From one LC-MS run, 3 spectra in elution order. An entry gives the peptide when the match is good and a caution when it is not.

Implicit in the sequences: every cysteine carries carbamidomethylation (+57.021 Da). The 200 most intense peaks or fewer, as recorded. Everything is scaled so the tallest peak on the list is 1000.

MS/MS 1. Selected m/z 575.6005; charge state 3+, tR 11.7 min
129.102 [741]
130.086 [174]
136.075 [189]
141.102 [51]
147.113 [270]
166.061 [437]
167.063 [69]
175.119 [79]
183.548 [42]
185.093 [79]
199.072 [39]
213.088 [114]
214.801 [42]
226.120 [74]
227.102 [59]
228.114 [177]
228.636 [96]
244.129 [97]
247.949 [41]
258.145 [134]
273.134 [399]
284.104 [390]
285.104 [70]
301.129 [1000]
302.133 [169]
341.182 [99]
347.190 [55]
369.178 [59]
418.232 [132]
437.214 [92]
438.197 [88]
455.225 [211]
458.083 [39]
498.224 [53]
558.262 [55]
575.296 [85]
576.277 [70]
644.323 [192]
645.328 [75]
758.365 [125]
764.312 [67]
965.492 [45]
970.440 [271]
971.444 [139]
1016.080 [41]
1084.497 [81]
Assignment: YHPDKNPDNPEAAEK - firm, 99%
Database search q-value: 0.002
Peak annotations: 129.102 y1-H2O | 130.086 y1-NH3 | 136.075 Y immonium | 147.113 y1 | 185.093 int. PD-CO | 213.088 int. PD | 227.102 int. PE | 244.129 int. DK | 258.145 y2-H2O | 273.134 a2 | 301.129 b2 | 302.133 b2 isotope | 341.182 int. PDK | 347.190 y3 | 369.178 b6-H2O++ | 418.232 y4 | 455.225 int. PDKN | 644.323 y6 | 645.328 y6 isotope | 758.365 y7 | 970.440 y9 | 971.444 y9 isotope | 1084.497 y10

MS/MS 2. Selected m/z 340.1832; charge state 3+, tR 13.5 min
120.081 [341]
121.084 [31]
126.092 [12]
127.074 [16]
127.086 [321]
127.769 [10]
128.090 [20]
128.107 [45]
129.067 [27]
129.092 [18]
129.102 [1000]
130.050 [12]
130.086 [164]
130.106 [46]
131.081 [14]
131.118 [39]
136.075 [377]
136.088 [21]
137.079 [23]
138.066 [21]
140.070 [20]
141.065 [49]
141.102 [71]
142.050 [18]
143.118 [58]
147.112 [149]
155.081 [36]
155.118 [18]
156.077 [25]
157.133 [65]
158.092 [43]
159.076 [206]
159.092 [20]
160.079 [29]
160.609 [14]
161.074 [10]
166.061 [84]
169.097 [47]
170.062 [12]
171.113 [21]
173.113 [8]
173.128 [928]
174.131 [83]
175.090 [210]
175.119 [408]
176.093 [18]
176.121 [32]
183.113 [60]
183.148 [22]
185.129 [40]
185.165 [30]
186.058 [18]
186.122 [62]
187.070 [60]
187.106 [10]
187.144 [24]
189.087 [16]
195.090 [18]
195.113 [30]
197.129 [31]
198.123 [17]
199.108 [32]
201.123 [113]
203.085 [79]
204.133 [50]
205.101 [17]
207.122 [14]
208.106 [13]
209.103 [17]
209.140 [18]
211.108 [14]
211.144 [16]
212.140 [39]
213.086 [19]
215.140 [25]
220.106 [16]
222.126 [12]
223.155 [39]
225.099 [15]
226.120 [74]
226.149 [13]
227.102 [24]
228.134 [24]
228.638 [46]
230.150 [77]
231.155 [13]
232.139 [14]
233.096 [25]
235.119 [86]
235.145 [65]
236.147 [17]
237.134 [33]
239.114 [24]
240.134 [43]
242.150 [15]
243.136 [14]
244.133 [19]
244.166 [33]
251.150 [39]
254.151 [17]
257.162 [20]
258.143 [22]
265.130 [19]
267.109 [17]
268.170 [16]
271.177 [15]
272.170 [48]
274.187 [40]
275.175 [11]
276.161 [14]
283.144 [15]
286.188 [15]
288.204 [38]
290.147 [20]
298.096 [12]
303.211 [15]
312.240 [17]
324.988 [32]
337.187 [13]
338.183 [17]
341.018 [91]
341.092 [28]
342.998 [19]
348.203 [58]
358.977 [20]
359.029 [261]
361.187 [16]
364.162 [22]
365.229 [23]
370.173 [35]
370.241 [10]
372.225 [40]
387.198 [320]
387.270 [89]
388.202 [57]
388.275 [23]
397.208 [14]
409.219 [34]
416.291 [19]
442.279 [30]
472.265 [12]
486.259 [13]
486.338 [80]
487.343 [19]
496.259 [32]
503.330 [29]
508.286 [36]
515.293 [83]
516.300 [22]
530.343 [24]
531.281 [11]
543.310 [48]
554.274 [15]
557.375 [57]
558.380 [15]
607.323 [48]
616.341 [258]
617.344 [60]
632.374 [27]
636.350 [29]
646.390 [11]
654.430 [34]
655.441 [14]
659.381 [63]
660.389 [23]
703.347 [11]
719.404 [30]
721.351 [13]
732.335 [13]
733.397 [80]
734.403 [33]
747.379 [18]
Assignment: SLAMTKPDR - good, 95%
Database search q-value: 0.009
Peak annotations: 158.092 y1-NH3 | 173.128 a2 | 174.131 a2 isotope | 175.119 y1 | 176.121 y1 isotope | 183.113 b2-H2O | 201.123 b2 | 244.166 a3 | 254.151 b3-H2O | 290.147 y2 | 370.173 y3-NH3 | 387.198 y3 | 388.202 y3 isotope | 515.293 y4 | 516.300 y4 isotope | 616.341 y5 | 617.344 y5 isotope | 747.379 y6

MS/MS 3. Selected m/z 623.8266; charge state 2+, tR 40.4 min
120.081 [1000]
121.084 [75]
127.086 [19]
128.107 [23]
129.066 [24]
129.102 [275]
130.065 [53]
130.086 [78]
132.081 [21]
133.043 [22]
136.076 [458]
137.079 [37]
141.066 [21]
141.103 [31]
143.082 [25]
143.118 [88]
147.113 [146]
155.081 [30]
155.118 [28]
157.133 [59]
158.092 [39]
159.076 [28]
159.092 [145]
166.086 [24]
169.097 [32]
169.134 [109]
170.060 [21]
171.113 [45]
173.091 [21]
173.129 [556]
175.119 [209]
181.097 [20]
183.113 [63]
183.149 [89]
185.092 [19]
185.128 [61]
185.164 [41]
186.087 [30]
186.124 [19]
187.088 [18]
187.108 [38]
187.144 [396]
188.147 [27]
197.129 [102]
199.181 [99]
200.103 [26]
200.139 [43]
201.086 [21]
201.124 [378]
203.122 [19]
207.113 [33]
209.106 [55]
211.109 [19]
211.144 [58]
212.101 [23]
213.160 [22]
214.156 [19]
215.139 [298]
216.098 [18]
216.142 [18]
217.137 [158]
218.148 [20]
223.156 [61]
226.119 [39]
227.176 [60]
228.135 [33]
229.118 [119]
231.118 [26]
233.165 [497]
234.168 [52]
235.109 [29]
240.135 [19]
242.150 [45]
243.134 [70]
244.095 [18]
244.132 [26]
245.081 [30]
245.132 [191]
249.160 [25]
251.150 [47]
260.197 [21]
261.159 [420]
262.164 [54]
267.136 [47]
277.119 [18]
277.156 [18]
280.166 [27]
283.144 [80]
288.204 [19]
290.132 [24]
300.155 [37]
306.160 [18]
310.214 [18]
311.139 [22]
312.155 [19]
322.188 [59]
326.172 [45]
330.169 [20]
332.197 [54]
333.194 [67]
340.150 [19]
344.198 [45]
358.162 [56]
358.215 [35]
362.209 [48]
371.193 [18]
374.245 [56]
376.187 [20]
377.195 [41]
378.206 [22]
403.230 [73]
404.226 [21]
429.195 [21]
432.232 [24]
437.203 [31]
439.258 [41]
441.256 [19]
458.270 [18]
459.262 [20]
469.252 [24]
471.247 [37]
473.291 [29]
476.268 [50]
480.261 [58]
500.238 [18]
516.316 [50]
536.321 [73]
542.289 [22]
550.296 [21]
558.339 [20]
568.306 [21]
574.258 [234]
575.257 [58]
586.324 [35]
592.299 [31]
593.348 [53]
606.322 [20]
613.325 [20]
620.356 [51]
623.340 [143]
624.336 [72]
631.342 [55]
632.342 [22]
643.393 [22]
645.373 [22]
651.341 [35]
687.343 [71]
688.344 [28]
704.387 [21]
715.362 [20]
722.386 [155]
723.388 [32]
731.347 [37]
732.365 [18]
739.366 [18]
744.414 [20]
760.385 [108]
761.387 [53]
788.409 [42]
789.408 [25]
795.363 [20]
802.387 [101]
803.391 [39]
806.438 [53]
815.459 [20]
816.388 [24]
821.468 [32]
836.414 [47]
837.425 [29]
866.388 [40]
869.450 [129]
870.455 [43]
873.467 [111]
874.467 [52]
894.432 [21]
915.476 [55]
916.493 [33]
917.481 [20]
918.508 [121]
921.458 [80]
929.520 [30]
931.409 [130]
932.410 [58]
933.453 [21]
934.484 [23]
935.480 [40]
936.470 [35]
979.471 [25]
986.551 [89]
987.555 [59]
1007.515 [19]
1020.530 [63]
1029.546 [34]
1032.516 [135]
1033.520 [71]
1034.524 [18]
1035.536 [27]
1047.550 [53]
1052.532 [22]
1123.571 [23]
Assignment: TLYFADTFLR - fair, 80%
Peak annotations: 120.081 F immonium | 121.084 F immonium isotope | 136.076 Y immonium | 137.079 Y immonium isotope | 158.092 y1-NH3 | 175.119 y1 | 187.144 a2 | 188.147 a2 isotope | 197.129 b2-H2O | 215.139 b2 | 216.142 b2 isotope | 288.204 y2 | 326.172 y5++ | 344.198 int. TFL-H2O | 362.209 int. TFL | 378.206 b3 | 536.321 y4 | 651.341 y5 | 722.386 y6 | 723.388 y6 isotope | 869.450 y7 | 870.455 y7 isotope | 1032.516 y8 | 1033.520 y8 isotope | 1034.524 y8 2nd isotope

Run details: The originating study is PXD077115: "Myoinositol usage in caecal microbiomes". Source species: Gallus gallus. The study asks how gut bacteria of laying hens use myo-inositol, using anaerobic enrichment cultures from ileal and caecal digesta of three hens grown in minimal medium without myo-inositol, with unlabelled myo-inositol or with 13C-labelled myo-inositol. Cultures were sampled over a 36 h time course for metaproteomics with protein stable-isotope probing and 13C-NMR metabolomics. Sample details: material: enrichment culture cell pellet from caecal digesta; treatment: 13C-labelled myo-inositol, 1 mM; dose: 1 mM; time: 8 hour incubation; medium: anaerobic minimal medium, 39 °C. Protease used: trypsin. Setup: Q Exactive HF, HCD.